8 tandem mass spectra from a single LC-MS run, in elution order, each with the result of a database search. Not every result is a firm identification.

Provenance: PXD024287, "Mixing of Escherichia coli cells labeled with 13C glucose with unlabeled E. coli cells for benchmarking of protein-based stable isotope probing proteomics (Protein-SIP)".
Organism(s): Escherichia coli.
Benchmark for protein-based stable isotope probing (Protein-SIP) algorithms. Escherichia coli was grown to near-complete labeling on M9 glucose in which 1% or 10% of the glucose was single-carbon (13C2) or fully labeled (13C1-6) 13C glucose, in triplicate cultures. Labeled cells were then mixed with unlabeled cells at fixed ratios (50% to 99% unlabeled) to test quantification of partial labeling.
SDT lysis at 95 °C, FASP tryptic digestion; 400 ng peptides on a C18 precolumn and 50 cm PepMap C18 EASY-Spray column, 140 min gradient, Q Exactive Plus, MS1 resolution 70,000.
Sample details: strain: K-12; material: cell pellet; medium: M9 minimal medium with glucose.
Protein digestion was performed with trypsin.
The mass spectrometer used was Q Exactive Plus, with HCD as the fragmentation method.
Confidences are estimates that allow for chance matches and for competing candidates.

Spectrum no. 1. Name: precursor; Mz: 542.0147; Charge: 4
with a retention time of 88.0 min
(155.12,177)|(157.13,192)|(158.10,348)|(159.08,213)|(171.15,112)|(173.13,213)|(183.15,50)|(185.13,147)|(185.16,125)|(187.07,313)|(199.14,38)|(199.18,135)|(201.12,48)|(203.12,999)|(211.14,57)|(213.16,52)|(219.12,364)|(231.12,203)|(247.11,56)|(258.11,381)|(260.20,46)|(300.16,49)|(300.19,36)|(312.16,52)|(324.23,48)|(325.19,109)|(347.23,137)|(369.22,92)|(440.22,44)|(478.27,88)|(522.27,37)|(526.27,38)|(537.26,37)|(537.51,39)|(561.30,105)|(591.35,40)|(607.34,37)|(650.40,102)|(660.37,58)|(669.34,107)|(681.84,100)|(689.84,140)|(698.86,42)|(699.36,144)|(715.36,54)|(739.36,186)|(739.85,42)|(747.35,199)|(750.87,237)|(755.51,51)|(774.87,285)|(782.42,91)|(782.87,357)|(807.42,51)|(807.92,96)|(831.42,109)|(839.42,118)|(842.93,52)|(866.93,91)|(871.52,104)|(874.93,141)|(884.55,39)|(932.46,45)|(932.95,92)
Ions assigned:
y2 +LK	260.20
y3 +S	347.23
y5 +LM(+15.99)	607.34
y11^2+	689.84
y12^2+ +D	747.35
y13^2+ +A	782.87
y14^2+ +L	839.42
y15^2+ +A	874.93
y16^2+ +D	932.46
b2 +MV	231.12
y12-CH4SO^2+	715.36
y13-CH4SO^2+	750.87
y14-CH4SO^2+	807.42
y15-CH4SO^2+	842.93
a2	203.12
precursor-H2O^4+	537.51
internal ADA	258.11
internal DAL	300.16
y14-CH4SO^2+ M+1	807.92
y16^2+ M+1	932.95
Top candidate: MVADALADFSRDEHLM(+15.99)SLK
Est. probability: 0.45
Not ruled out: MVADALADFSRDEH(+15.99)LMSLK 0.25; M(+15.99)VADALADFSRDEHLMSLK 0.25
The doubt is over which residue is modified.
Taxon: Escherichia coli

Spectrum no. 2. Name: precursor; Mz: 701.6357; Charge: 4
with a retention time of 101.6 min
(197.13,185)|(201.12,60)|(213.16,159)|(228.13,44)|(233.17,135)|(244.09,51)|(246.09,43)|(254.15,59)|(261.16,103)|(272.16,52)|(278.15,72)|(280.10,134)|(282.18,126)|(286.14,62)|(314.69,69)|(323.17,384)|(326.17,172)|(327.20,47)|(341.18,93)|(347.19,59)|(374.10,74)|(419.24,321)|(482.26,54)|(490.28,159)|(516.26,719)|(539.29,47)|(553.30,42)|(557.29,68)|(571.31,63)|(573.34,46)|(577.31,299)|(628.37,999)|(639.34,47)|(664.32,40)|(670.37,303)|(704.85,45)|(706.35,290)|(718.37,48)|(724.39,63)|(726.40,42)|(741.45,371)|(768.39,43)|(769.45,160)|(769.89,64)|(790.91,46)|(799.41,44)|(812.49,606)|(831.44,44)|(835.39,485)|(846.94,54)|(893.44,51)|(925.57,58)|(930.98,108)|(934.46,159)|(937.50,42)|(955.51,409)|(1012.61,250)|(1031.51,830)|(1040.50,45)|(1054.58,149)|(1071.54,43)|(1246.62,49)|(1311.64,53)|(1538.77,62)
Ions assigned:
y3 +AEK	347.19
y6 +PAL	628.37
y6^2+	314.69
y7 +L	741.45
y8 +A	812.49
y9 +I	925.57
y10 +S	1012.61
b2 +VL	213.16
b3 +N	327.20
b13	1311.64
b15 +NL	1538.77
b15^2+	769.89
b17^2+ +PG	846.94
b19-H2O^2+	930.98
internal PGV	254.15
internal SIA	272.16
internal ALP	282.18
internal GDL	286.14
internal PGVS	341.18
internal PALAE	482.26
Top candidate: VLNN(+0.98)GDLGENKGVNLPGVSIALPALAEK
Est. probability: 0.65
Not ruled out: VLNNGDLGEN(+0.98)KGVNLPGVSIALPALAEK 0.10
The doubt is over which residue is modified.

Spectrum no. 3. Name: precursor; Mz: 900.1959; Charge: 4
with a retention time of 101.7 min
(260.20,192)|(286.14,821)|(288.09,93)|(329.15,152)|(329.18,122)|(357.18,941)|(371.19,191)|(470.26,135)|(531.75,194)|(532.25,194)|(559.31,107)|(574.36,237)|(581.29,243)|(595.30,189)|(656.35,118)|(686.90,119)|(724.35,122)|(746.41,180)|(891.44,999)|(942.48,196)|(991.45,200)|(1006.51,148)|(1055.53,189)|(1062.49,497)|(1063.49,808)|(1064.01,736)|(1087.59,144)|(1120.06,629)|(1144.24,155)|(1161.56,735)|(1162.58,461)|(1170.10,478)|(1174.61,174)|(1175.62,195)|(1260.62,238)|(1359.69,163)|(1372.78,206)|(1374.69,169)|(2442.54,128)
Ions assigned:
y2 +LK	260.20
y5 +KGE	574.36
y7 +GD	746.41
y11	1087.59
y12 +S	1174.61
y14 +AE	1374.69
y17^2+ +PFY	891.44
y21^2+	1120.06
b3 +AVD	286.14
b4 +A	357.18
b5 +I	470.26
b10	991.45
b11 +A	1062.49
b12 +V	1161.56
b13 +V	1260.62
b14 +V	1359.69
a4	329.18
y12 M+1	1175.62
Top candidate: AVDAINAGQEAVVVLDQTPFYAESGGQVGDKGELK with a sodium ion in place of a proton (+21.982 Da) (unlocalised)
Est. probability: 0.40

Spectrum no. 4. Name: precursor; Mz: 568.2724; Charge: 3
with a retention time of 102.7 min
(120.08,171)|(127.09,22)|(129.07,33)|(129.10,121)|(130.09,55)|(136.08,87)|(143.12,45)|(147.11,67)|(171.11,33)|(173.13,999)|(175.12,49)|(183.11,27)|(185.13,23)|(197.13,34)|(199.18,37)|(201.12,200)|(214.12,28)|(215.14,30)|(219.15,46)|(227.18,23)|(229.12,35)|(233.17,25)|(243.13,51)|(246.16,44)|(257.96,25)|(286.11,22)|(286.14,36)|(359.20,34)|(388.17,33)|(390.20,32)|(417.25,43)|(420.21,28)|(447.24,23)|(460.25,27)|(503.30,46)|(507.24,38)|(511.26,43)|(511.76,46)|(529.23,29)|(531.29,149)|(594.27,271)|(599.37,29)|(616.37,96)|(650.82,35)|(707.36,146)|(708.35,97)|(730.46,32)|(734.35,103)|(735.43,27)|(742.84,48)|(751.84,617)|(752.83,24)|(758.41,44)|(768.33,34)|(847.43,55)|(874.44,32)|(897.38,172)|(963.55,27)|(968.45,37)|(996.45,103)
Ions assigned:
y1 +K	147.11
y4 +SGE	420.21
y5 +S	507.24
y6 +S	594.27
y7 +L	707.36
y12^2+	650.82
y14^2+ +SD	751.84
b2 +SL	201.12
b7	768.33
b8 +E	897.38
b9 +V	996.45
y1-H2O	129.10
y1-NH3	130.09
y14-H2O^2+	742.84
b2-H2O	183.11
a2	173.13
a9	968.45
internal TL-H2O	197.13
internal TL	215.14
internal EV	229.12
Top candidate: SLSDTLEEVLSSSGEK, carrying a sodium ion in place of a proton (+21.982 Da) at an undetermined site
Est. probability: 0.90
Taxon: Escherichia coli

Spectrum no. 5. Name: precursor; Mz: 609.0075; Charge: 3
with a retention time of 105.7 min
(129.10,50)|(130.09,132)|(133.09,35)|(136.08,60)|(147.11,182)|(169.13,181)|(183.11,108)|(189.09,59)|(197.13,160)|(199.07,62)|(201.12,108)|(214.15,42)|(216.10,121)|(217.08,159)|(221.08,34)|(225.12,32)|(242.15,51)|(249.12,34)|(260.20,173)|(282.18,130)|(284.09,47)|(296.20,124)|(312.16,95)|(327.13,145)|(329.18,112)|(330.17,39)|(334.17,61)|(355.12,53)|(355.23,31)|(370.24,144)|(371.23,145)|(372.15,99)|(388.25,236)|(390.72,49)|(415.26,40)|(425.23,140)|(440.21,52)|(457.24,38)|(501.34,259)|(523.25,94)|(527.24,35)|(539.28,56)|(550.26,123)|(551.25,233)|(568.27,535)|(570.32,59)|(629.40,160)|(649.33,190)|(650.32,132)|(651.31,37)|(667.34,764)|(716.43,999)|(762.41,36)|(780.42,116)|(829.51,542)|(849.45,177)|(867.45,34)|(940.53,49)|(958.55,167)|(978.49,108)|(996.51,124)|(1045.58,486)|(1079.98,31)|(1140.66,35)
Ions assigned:
y1 +K	147.11
y2 +L	260.20
y3 +Q	388.25
y4 +I	501.34
y5 +Q	629.40
y6 +S	716.43
y7 +L	829.51
y7^2+	415.26
y8 +E	958.55
y9 +S	1045.58
b4	372.15
b6 +PV	568.27
b7 +V	667.34
b8 +L	780.42
b9 +S	867.45
b10 +E	996.51
y1-H2O	129.10
y1-NH3	130.09
y3-H2O	370.24
y3-NH3	371.23
y10-H2O	1140.66
b3-NH3	284.09
b4-NH3	355.12
b6-H2O	550.26
b6-NH3	551.25
b7-H2O	649.33
b7-NH3	650.32
b8-H2O	762.41
b9-H2O	849.45
b10-H2O	978.49
a2	216.10
internal PV-CO	169.13
internal LS-H2O	183.11
internal SE-CO	189.09
internal PV	197.13
internal SE-H2O	199.07
internal LS	201.12
internal QI-CO	214.15
internal SE	217.08
internal QI	242.15
internal PVV	296.20
internal LSE-H2O	312.16
internal LSQ	329.18
internal LSE	330.17
internal IQL	355.23
internal SQIQ	457.24
Top candidate: QN(+0.98)GAPVVLSELSQIQLK
Est. probability: 0.99
Molecular formula: C80H137N21O27
Calculated monoisotopic mass: 1823.9993 Da
Explained intensity: 88%
Taxon: Escherichia coli

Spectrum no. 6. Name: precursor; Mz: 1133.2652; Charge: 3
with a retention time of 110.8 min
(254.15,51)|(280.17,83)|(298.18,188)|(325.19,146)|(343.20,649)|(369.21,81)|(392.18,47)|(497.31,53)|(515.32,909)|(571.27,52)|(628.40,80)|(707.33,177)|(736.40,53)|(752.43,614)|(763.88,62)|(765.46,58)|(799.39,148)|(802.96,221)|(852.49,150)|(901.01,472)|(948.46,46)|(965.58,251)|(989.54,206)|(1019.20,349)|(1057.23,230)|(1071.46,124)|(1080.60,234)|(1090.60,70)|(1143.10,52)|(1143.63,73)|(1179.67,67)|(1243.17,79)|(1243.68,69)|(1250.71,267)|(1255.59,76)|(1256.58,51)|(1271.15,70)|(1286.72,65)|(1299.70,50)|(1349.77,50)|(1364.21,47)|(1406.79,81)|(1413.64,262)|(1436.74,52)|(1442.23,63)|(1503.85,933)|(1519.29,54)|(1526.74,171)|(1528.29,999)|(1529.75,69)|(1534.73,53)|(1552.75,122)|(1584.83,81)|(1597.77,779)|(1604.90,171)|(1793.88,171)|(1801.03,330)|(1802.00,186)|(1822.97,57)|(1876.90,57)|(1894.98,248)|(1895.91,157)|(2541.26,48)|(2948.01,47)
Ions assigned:
y5	515.32
y6 +I	628.40
y7 +H	765.46
y8 +S	852.49
y9 +L	965.58
y10 +D	1080.60
y11 +V	1179.67
y12 +A	1250.71
y13 +V	1349.77
y14 +G	1406.79
y15 +P	1503.85
y15^2+	752.43
y16 +T	1604.90
y16^2+	802.96
y18 +PV	1801.03
y18^2+	901.01
y22^2+	1143.10
y24^2+ +SL	1243.17
y25^2+ +L	1299.70
y26^2+ +E	1364.21
y30^2+	1528.29
y30^3+	1019.20
y31^2+ +L	1584.83
b3 +TQL	343.20
b13	1413.64
b14 +I	1526.74
b15 +A	1597.77
b17 +PV	1793.88
b18 +T	1894.98
b28^2+	1442.23
y5-H2O	497.31
y30-H2O^2+	1519.29
b3-H2O	325.19
b18-H2O	1876.90
internal PGV	254.15
internal LPS-H2O	280.17
internal LPS	298.18
internal APVT	369.21
internal PSGSEL	571.27
Top candidate: TQLPSGSELSLYDIAPVTPGVAVDLSHIPTAVK with a sodium ion in place of a proton (+21.982 Da); the site is not settled
Est. probability: 0.90
Taxon: Escherichia coli

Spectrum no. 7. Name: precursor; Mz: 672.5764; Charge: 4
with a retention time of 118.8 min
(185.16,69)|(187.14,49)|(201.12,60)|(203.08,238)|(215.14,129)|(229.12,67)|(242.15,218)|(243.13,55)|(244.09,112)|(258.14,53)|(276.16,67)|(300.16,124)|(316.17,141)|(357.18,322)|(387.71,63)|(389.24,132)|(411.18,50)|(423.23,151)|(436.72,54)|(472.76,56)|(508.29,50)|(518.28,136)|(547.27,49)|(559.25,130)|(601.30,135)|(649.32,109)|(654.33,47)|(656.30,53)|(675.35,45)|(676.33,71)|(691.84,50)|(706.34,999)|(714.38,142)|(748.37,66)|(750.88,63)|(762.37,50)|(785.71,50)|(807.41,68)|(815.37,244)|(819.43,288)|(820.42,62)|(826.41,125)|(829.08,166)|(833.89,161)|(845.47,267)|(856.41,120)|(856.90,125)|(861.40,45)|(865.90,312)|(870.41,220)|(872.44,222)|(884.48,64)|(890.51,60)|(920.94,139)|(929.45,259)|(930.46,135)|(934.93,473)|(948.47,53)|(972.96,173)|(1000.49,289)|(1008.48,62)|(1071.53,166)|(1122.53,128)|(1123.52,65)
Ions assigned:
y2 +EK	276.16
y3 +L	389.24
y4 +E	518.28
y5 +M	649.32
y6 +G	706.34
y7 +I	819.43
y8 +E	948.47
y15^2+	815.37
y16^2+ +T	865.90
y18^2+ +TL	972.96
y19^2+ +A	1008.48
y21^2+ +DI	1122.53
b2 +AM	203.08
b3 +L	316.17
b5 +QD	559.25
y2-H2O	258.14
y8-H2O	930.46
y16-H2O^2+	856.90
b6-H2O	654.33
b8-H2O	826.41
internal TL-CO	187.14
internal TV	201.12
internal TL	215.14
internal DI	229.12
internal LQ	242.15
internal EI	243.13
internal QD	244.09
internal DIA	300.16
internal LQD	357.18
Top candidate: AMLQDIATLTGGTVISEEIGMELEK plus a calcium ion in place of two protons (+37.947 Da), site not determined
Est. probability: 0.90
Taxon: Escherichia coli

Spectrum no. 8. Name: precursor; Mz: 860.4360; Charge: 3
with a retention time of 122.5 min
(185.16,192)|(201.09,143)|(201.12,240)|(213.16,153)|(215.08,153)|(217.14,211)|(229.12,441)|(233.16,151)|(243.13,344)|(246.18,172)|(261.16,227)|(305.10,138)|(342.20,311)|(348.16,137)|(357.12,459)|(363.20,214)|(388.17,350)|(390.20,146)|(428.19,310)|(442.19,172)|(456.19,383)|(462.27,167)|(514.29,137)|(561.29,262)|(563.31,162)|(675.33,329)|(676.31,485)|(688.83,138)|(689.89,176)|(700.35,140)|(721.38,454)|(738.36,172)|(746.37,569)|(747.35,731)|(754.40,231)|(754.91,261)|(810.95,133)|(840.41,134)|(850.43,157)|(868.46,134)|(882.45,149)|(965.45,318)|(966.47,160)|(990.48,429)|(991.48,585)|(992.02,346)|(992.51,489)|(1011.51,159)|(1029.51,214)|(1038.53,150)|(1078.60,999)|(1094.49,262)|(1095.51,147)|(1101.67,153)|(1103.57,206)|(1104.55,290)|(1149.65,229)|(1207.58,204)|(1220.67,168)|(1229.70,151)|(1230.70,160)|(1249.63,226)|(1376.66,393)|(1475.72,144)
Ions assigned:
y2 +VK	246.18
y5 +GEE	561.29
y6 +N	675.33
y7 +A	746.37
y9 +MI	990.48
y10 +L	1103.57
b2 +LD	229.12
b3 +I	342.20
b5 +AT	514.29
b7 +GE	700.35
b10 +TVE	1029.51
b13 +FAE	1376.66
b14 +V	1475.72
b9-H2O	882.45
b10-H2O	1011.51
a2	201.12
internal EFA	348.16
Top candidate: LDIATGETVEFAEVLMIANGEEVK with an M+1 precursor
Est. probability: 0.55
Not ruled out: LDIATGETVEFAEVLMIAN(+0.98)GEEVK 0.35
Deamidation and a 13C precursor both add about 1 Da.
Taxon: Escherichia coli